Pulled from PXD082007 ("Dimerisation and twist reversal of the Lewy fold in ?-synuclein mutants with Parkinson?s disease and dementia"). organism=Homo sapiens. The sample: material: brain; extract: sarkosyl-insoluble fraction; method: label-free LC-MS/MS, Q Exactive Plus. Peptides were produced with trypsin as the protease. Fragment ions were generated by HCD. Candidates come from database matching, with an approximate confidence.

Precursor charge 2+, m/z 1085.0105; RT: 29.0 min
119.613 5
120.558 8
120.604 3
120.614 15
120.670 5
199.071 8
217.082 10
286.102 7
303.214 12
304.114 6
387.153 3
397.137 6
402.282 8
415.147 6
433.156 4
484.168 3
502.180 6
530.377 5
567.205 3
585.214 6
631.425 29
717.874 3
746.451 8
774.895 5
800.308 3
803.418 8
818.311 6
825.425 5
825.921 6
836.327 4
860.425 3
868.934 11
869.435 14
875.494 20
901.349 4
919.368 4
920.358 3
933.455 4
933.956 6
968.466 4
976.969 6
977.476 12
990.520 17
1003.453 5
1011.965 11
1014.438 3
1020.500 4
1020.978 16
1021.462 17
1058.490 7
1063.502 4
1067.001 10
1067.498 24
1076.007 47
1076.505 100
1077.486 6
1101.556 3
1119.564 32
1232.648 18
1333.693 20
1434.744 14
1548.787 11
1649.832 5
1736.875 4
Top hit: ESSESTNTTIEDEDTKVRK
Match probability: 99%
PTMs: none
Molecular formula: C86H145N25O40
Matched intensity: 75%
Backbone bonds with an ion: 17 of 18
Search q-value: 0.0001
Stretches of unproven order: E1-S2
Annotated peaks:
- b2-H2O, 199.071
- b2, 217.082
- b3-H2O, 286.102
- y2, 303.214
- b3, 304.114
- y3, 402.282
- b4-H2O, 415.147
- b4, 433.156
- b5-H2O, 502.180
- y4, 530.377
- y5, 631.425
- y12²⁺, 717.874
- y6, 746.451
- y13²⁺, 774.895
- b8-H2O, 818.311
- y14²⁺, 825.425
- y14²⁺+i, 825.921
- b8, 836.327
- y15-NH3²⁺, 860.425
- y15²⁺, 868.934
- y15²⁺+i, 869.435
- y7, 875.494
- b9-H2O, 919.368
- y16²⁺, 933.455
- y16²⁺+i, 933.956
- y17-NH3²⁺, 968.466
- y17²⁺, 976.969
- y17²⁺+i, 977.476
- y8, 990.520
- b18-NH3²⁺, 1003.453
- b18²⁺, 1011.965
- prec-H2O²⁺, 1076.007
- prec-NH3²⁺, 1076.505
- y9-H2O, 1101.556
- y9, 1119.564
- y10, 1232.648
- y11, 1333.693
- y12, 1434.744
- y13, 1548.787
- y14, 1649.832
- y15, 1736.875